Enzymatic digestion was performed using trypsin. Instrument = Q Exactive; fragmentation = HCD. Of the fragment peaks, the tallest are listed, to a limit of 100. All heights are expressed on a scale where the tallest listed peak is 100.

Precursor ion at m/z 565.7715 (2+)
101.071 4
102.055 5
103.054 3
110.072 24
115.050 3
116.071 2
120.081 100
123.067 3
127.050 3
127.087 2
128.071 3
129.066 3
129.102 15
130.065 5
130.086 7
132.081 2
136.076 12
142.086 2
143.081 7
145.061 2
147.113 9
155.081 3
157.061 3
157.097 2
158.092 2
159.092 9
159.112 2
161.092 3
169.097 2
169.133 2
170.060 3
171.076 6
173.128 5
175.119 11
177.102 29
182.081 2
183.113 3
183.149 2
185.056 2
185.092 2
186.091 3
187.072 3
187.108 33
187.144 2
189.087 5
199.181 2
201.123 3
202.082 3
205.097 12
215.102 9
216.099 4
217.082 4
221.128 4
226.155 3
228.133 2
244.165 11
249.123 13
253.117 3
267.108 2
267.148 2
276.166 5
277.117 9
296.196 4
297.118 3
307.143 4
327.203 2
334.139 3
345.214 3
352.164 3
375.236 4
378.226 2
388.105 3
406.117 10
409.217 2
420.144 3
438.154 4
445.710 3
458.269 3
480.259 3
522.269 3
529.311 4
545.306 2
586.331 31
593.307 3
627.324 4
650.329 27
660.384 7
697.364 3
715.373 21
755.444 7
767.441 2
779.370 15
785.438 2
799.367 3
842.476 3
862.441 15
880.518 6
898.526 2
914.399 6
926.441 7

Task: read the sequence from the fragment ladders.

Taking the precursor at m/z 565.7715 with its charge of 2+, we get a neutral mass of 1129.528 Da.

y ions, from the C-terminus, starting at water plus a proton (19.018):
y1 175.119: +156.101 = R
y2 276.166: +101.047 = T
y3 375.236: +99.070 = V
y4 522.269: +147.033 = M(+15.99)
y5 593.307: +71.038 = A
y6 650.329: +57.022 = G
y7 779.370: +129.041 = E
y8 926.441: +147.071 = F
Spacing between the final y ion and MH+: 204.09 = a gap that fits F + G (order open)

The b ladder begins at 1.007 (a proton) and is read from the N-terminus:
b2 205.097: +204.090 = a gap that fits F + G (order open)
b3 352.164: +147.067 = F

Putting the steps together: (204.090 Da)FEGAM(+15.99)VTR. This is not a full sequence.

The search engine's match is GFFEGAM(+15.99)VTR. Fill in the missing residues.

204.090 = GF (calculated 204.090)
Peptide mass: 1129.523 Da (calculated).

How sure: near certain
Ion assignments: 102.055 -> Imm-E, 120.081 -> Imm-F, 158.092 -> y1-NH3, 175.119 -> y1, 177.102 -> a2, 205.097 -> b2, 276.166 -> y2, 334.139 -> int(FEG), 352.164 -> b3, 375.236 -> y3, 458.269 -> y4-CH4SO, 522.269 -> y4, 529.311 -> y5-CH4SO, 586.331 -> y6-CH4SO, 593.307 -> y5, 650.329 -> y6, 715.373 -> y7-CH4SO, 779.370 -> y7, 862.441 -> y8-CH4SO, 926.441 -> y8